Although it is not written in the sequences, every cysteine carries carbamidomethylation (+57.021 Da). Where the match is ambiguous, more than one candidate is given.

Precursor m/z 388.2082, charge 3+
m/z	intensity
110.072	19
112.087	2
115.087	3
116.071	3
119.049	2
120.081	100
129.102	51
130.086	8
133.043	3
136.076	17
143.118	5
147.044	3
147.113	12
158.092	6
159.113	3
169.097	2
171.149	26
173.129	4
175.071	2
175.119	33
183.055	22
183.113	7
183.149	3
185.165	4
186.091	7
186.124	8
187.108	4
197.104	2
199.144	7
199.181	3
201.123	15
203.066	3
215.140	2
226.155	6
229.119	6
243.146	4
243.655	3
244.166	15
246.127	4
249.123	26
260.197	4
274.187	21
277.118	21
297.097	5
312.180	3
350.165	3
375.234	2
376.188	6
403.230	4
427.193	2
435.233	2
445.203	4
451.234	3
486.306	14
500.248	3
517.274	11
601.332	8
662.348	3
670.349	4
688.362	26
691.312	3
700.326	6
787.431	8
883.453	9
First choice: FEVVSDGGKPK
Est. probability: 0.99
Modifications: none
Molecular formula: C52H83N13O17
Calculated monoisotopic mass: 1161.6030 Da
Precursor mass error: -0.2 ppm
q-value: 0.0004
Peak labels:
120.081 imm(F)
129.102 y(1)-H2O
130.086 y(1)-NH3
147.113 y(1)
159.113 internal VS-CO
169.097 internal VS-H2O
171.149 internal VV-CO
175.071 internal SD-CO
186.124 internal GK
187.108 internal VS
199.144 internal VV
201.123 internal EV-CO
203.066 internal SD
226.155 y(2)-H2O
229.119 internal EV
243.146 internal GGK
243.655 y(5)^2+
244.166 y(2)
249.123 a(2)
277.118 b(2)
376.188 b(3)
486.306 y(5)
500.248 b(10)-NH3^2+
601.332 y(6)
670.349 y(7)-H2O
688.362 y(7)
787.431 y(8)

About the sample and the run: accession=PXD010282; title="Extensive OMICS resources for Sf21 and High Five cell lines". The study covers Spodoptera frugiperda and Trichoplusia ni. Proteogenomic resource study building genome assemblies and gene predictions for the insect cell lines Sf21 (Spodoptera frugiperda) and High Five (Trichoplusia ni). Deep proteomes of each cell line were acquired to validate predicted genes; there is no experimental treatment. Recorded for this sample: strain: Sf21; material: cells; extract: tryptic peptides, high pH reversed-phase prefractionated; method: MaxQuant Andromeda peak list, HCD FTMS. Proteolytic enzyme: trypsin. Multiply charged fragments may be listed at their singly charged m/z, since the data were charge-deconvoluted.